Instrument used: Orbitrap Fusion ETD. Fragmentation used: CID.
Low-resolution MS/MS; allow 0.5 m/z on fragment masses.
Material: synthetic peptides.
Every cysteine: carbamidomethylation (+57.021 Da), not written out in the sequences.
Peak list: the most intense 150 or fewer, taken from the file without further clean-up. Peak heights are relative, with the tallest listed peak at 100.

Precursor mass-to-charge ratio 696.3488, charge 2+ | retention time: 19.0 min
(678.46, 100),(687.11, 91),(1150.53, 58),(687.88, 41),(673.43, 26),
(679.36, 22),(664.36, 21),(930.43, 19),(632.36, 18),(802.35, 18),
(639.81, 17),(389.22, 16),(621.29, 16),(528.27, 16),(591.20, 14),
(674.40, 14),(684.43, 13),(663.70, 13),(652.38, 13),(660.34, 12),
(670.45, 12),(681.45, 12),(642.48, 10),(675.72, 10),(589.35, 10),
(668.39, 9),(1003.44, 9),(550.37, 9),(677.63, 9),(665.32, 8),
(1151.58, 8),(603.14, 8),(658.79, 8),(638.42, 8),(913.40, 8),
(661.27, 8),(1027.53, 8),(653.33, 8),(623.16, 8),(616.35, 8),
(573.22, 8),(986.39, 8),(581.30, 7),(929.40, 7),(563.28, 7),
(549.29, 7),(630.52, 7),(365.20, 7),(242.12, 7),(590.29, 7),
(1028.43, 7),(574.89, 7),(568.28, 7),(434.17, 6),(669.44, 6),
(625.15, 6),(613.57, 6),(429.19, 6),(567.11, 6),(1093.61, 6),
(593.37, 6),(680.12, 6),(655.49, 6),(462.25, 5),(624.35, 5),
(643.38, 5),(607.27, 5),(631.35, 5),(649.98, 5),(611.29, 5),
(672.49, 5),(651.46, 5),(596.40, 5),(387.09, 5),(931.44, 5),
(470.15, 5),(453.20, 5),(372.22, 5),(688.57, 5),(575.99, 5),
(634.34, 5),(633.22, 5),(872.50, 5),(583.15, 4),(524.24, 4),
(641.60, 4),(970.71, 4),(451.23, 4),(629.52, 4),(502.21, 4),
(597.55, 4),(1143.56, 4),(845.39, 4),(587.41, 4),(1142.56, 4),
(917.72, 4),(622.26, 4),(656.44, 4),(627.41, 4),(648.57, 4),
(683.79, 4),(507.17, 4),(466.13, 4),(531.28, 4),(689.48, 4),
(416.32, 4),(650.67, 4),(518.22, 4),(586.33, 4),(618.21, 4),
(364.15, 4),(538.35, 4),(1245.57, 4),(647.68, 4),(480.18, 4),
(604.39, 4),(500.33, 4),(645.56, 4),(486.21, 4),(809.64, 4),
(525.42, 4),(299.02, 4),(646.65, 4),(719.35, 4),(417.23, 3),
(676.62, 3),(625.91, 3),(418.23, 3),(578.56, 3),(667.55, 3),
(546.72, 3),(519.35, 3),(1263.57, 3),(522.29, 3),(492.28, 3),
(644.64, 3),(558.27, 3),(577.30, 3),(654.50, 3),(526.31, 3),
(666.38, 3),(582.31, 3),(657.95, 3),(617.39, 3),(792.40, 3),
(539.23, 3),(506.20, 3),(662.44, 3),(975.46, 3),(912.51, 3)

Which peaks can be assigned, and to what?
389.22 y3 | 502.21 y4 | 616.35 y5 | 673.43 y6 | 802.35 y7 | 930.43 y8 | 1093.61 y9 | 1150.53 y10 | 639.81 y11^2 | 242.12 b2 | 462.25 b4 | 719.35 b6 | 1003.44 b9 | 1245.57 b11 | 372.22 y3-NH3 | 913.40 y8-NH3 | 573.22 b5-NH3 | 687.11 p-H2O^2 | 617.39 y5 13C | 674.40 y6 13C | 931.44 y8 13C | 1151.58 y10 13C

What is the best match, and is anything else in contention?
LQGYQEGNINQK
Assignment confidence: 0.99
Other possibilities: none in contention

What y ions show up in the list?
y3, y4, y5, y6, y7, y8, y9, y10 and y11.

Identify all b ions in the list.
b2, b4, b6, b9 and b11.